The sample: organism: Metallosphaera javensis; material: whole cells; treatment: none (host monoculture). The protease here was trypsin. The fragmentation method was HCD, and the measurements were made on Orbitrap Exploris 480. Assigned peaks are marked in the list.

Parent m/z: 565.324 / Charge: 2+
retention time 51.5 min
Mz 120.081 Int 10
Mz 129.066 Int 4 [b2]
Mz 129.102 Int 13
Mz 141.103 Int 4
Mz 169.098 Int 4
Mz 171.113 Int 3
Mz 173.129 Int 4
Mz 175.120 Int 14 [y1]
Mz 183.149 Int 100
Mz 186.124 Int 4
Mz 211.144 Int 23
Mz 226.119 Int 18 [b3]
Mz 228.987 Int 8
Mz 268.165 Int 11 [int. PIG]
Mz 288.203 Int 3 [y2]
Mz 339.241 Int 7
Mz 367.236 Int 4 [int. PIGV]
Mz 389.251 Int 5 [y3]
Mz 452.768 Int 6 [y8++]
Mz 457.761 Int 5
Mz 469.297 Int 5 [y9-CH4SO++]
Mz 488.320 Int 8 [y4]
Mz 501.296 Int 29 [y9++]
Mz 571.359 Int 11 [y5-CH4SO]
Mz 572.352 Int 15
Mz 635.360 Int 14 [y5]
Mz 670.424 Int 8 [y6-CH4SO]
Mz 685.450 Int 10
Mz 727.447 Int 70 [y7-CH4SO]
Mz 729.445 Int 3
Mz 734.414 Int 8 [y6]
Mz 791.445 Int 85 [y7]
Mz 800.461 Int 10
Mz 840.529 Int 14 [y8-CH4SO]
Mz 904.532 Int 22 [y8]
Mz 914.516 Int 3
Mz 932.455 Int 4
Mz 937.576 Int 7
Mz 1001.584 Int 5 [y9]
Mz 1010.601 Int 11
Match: GAPIGVM(+15.99)VTLR
Estimated confidence: secure, 99%
Modifications: oxidation on M7 | Formula: C49H88N14O14S | Monoisotopic mass: 1128.6325 Da | Bonds covered: 9 of 10 | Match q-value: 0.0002 | Stretches of unproven order: G1-A2